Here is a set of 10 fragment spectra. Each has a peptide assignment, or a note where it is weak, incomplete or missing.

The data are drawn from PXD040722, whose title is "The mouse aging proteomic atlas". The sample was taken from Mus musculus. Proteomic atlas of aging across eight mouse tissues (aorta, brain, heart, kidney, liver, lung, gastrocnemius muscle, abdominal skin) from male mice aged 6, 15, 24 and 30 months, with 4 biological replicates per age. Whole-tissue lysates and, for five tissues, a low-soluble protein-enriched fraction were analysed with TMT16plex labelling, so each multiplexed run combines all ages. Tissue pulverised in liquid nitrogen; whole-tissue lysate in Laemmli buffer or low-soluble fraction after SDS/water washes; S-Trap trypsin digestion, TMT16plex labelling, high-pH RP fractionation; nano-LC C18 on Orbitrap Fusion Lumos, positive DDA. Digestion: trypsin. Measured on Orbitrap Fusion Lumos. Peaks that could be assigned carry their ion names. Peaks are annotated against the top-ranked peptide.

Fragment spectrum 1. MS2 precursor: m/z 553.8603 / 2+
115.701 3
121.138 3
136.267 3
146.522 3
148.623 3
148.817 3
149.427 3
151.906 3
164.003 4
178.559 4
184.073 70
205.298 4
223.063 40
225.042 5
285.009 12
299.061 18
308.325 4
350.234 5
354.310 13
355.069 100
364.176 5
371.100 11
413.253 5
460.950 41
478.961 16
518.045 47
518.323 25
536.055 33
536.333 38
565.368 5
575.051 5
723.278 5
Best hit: no confident match
Neutral mass: 1105.706 Da

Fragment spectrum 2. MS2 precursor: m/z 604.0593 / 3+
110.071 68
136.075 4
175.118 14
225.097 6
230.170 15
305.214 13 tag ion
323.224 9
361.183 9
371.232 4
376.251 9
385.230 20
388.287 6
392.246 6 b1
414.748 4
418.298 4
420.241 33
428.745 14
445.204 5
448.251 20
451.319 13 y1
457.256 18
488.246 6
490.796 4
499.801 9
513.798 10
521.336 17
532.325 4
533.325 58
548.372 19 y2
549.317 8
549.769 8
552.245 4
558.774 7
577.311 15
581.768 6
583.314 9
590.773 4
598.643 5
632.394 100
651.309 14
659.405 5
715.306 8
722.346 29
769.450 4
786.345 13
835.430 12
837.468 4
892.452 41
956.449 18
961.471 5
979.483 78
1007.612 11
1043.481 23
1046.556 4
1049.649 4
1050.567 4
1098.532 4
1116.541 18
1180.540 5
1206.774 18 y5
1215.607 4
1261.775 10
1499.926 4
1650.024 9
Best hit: (+304.21)-SLVPEK(+304.21)PK(+304.21) (prob. 0.60)
Neutral mass: 1809.156 Da

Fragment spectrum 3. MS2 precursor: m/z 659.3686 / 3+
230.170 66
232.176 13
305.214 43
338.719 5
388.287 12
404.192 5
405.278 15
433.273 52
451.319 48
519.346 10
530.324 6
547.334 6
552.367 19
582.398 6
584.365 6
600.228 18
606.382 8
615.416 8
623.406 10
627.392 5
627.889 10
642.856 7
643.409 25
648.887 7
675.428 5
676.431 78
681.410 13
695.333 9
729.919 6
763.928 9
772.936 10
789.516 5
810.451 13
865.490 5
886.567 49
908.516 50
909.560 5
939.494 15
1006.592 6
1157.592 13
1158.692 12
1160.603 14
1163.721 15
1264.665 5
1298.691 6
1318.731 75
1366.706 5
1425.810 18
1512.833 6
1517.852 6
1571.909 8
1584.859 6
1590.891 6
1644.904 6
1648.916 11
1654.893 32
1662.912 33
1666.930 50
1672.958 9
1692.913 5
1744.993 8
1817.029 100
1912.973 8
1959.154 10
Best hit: no peptide assigned
Neutral mass: 1975.084 Da

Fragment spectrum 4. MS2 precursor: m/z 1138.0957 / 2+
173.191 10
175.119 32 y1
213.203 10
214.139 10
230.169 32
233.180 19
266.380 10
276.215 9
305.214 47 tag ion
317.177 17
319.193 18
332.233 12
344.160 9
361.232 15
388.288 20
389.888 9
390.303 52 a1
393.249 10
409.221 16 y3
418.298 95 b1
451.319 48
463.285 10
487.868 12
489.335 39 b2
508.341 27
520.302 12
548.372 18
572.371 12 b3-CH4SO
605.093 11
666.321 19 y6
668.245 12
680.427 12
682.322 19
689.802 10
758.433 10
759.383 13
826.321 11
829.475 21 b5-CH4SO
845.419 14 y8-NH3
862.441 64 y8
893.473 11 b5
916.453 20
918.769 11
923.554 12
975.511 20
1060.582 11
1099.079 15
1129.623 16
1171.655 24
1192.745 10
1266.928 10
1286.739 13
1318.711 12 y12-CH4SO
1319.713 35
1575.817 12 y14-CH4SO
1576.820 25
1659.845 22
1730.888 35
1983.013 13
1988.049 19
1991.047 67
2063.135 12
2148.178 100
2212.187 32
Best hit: (+304.21)-LAM(+15.99)QEFM(+15.99)ILPVGAESFR (prob. 0.80)
Neutral mass: 2274.177 Da

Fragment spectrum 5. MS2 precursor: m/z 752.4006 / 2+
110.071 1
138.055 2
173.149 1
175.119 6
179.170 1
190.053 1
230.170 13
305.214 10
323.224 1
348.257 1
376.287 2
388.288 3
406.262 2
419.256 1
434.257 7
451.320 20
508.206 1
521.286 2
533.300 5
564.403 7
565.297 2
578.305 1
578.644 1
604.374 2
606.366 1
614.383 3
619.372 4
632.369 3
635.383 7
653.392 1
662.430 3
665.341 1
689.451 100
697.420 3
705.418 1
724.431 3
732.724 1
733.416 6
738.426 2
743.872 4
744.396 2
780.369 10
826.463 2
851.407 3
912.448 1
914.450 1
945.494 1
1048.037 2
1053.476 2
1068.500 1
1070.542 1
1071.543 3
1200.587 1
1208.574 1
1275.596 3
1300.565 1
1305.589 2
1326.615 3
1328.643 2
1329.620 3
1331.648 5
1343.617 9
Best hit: no confident match
Neutral mass: 1502.787 Da

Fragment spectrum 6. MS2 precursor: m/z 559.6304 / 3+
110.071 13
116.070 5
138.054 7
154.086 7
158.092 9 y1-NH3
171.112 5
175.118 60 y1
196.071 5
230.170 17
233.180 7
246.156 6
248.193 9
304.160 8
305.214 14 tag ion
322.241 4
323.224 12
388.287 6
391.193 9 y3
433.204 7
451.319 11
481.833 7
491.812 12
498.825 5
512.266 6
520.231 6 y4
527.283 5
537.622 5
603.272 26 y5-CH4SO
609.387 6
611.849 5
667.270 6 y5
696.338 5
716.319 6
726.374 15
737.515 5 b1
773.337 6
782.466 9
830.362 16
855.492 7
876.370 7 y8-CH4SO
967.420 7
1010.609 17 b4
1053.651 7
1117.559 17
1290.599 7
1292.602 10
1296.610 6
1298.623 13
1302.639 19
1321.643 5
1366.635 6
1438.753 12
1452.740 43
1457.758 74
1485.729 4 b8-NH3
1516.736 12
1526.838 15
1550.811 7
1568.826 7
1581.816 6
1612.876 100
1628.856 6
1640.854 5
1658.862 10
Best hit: (+304.21)-K(+304.21)ASDM(+15.99)ETDR (prob. 0.85)
Monoisotopic mass: 1675.8696 Da
Cleavages seen: 5 of 8
Neutral mass: 1675.869 Da

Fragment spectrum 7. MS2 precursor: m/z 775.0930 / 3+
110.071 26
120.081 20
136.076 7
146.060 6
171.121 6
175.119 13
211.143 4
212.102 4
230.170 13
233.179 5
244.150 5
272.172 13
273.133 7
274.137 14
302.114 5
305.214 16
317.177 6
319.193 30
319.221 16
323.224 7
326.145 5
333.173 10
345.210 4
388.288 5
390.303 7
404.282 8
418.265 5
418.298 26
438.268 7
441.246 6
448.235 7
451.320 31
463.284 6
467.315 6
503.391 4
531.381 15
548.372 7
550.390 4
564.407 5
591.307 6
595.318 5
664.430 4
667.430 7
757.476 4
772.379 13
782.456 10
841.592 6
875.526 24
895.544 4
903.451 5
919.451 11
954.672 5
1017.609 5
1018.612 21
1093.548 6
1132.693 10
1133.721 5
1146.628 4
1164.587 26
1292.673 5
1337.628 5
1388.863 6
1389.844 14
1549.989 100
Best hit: none found
Neutral mass: 2322.257 Da

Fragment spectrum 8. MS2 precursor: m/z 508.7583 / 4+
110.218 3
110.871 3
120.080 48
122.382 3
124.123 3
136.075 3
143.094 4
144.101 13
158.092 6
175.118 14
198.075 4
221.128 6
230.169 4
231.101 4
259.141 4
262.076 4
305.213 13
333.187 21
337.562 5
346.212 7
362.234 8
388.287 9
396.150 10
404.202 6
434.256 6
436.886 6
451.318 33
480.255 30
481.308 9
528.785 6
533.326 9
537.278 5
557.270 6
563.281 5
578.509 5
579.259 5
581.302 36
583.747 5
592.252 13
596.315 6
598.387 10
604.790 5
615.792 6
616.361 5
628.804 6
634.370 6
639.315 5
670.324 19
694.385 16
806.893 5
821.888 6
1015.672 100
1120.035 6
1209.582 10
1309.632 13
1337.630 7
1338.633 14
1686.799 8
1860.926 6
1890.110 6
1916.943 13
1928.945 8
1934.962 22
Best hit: no confident match
Neutral mass: 2031.004 Da

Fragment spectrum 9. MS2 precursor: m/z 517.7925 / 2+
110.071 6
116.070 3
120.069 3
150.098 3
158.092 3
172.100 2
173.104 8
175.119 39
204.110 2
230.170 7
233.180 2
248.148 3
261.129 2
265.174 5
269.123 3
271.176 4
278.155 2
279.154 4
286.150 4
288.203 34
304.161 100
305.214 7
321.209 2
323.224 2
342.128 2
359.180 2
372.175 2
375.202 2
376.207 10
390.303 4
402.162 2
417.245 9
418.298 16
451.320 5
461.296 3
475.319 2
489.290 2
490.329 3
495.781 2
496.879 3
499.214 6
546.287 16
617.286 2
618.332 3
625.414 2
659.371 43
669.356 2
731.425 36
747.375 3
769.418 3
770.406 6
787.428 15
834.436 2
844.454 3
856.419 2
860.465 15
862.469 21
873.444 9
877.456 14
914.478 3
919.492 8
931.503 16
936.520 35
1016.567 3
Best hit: none found
Neutral mass: 1033.570 Da

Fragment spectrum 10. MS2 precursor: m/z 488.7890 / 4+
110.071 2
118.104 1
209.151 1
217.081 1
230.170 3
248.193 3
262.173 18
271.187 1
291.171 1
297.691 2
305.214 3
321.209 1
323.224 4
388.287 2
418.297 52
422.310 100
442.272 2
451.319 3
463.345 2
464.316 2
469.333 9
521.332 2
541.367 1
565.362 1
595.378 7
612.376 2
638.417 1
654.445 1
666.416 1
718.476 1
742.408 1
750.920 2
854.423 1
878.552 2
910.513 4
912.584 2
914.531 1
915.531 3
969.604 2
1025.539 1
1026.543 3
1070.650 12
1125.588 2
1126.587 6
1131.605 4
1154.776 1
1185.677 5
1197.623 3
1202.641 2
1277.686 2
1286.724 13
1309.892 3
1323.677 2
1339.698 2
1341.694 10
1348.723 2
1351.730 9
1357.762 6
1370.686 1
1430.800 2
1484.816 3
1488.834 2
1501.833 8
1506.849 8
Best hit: unidentified
Neutral mass: 1951.127 Da